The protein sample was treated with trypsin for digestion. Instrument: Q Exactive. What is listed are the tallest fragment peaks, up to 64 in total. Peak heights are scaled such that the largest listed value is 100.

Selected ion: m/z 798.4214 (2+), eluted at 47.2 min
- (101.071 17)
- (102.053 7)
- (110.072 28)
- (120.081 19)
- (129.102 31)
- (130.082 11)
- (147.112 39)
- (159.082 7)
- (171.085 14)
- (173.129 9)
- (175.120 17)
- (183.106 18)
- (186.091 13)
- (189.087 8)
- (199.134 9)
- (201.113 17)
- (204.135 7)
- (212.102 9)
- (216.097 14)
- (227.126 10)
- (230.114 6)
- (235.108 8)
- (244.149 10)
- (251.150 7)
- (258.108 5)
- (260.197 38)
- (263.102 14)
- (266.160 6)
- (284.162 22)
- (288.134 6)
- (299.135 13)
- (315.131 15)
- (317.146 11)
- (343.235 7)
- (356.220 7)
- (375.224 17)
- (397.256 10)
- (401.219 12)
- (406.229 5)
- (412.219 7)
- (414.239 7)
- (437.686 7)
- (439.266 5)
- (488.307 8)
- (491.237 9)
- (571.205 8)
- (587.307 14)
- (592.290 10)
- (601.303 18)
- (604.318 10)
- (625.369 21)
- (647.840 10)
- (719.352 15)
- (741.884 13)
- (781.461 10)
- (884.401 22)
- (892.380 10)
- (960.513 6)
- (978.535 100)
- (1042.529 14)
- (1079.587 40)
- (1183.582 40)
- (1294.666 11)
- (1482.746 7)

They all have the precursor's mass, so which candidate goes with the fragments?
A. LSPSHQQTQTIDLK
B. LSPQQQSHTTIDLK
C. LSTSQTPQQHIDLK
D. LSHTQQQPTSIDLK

C = LSTSQTPQQHIDLK.

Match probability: 99%
Labelled peaks: 101.071 -> immonium Q, 110.072 -> immonium H, 129.102 -> y1-H2O+, 147.112 -> y1+, 173.129 -> a2+, 189.087 -> ST internal, 212.102 -> QT-H2O internal, 216.097 -> SQ internal, 230.114 -> QT internal, 251.150 -> HI internal, 260.197 -> y2+, 284.162 -> b3-H2O+, 299.135 -> TSQ-H2O internal, 317.146 -> TSQ internal, 375.224 -> y3+, 488.307 -> y4+, 491.237 -> PQQH internal, 604.318 -> y10++, 625.369 -> y5+, 647.840 -> y11++, 741.884 -> y13++, 960.513 -> y8-H2O+, 978.535 -> y8+, 1079.587 -> y9+, 1294.666 -> y11+, 1482.746 -> y13+